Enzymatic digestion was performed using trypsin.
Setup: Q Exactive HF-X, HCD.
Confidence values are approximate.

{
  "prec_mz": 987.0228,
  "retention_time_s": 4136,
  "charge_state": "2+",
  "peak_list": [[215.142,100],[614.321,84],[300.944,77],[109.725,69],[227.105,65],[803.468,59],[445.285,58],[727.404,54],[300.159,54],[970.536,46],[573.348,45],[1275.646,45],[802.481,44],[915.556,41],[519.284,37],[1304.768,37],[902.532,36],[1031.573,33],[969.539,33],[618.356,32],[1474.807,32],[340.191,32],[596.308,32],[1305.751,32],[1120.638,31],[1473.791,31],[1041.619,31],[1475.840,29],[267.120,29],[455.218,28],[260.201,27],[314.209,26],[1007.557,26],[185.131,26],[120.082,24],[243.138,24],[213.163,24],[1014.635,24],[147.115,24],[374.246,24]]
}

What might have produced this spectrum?
ALDAETNDEVIALVEAATK (99%)

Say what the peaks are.
147.115,y1
519.284,y5
618.356,y6
802.481,y8
915.556,y9
1014.635,y10
1473.791,y14
185.131,b2
300.159,b3
1474.807,y14 isotope

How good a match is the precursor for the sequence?
Theoretical m/z = 987.0073, thus error = +15.7 ppm.

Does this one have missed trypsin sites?
None.